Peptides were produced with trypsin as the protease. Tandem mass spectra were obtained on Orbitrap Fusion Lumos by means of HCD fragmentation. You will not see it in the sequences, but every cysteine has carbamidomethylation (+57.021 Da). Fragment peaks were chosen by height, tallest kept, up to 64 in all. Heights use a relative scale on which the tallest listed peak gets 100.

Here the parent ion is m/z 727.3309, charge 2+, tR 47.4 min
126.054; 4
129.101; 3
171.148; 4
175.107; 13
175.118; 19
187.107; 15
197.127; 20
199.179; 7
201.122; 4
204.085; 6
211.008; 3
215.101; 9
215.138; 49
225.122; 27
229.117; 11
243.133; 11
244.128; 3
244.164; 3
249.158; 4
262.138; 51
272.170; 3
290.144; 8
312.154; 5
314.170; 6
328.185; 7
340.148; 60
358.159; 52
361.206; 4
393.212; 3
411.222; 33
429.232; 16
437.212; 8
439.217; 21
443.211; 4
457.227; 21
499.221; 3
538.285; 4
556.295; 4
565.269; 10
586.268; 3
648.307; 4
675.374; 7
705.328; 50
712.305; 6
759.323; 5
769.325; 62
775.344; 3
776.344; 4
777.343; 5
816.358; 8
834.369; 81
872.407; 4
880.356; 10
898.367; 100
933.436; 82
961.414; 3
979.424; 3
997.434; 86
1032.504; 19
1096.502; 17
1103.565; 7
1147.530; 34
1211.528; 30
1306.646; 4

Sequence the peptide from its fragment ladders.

At charge 2+, a precursor m/z of 727.3309 gives a neutral mass of 1452.647 Da.

y series, C-terminal residue first, counted from water plus a proton (19.018):
y1 175.118: +156.100 = R
y2 290.144: +115.026 = D
y3 437.212: +147.068 = F
y4 565.269: +128.057 = Q
y5 712.305: +147.036 = M(+15.99)
y6 769.325: +57.020 = G
y7 898.367: +129.042 = E
y8 997.434: +99.067 = V
y9 1096.502: +99.068 = V
y10 1211.528: +115.026 = D
Last y ion to whole peptide (MH+): 242.13 = maybe E + L/I, or K + N; order not shown

From the N-terminus, the b series, with one proton (1.007) as its origin:
b2 243.133: +242.126 = maybe E + L/I, or K + N; order not shown
b3 358.159: +115.026 = D
b4 457.227: +99.068 = V
b5 556.295: +99.068 = V

So far the sequence reads [gap 242.126]DVVEGM[Oxidation]QFDR, with masses in place of the unread parts.

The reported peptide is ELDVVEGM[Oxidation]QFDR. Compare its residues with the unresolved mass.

EL accounts for the 242.126 gap (calc. 242.127).
Whole peptide: calculated 1452.655 Da, measured 1452.647.

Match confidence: very high, 99%
Ions assigned: 175.118 = y1+, 187.107 = DV-CO internal, 201.122 = LD-CO internal, 215.101 = DV internal, 215.138 = a2+, 225.122 = b2-H2O+, 229.117 = LD internal, 243.133 = b2+, 290.144 = y2+, 314.170 = DVV internal, 328.185 = LDV internal, 340.148 = b3-H2O+, 358.159 = b3+, 429.232 = a4+, 437.212 = y3+, 439.217 = b4-H2O+, 443.211 = DVVE internal, 457.227 = b4+, 499.221 = y8++, 538.285 = b5-H2O+, 556.295 = b5+, 565.269 = y4+, 648.307 = y5-CH4SO+, 705.328 = y6-CH4SO+, 712.305 = y5+, 769.325 = y6+, 834.369 = y7-CH4SO+, 880.356 = y7-H2O+, 898.367 = y7+, 933.436 = y8-CH4SO+, 979.424 = y8-H2O+, 997.434 = y8+, 1032.504 = y9-CH4SO+, 1096.502 = y9+, 1147.530 = y10-CH4SO+, 1211.528 = y10+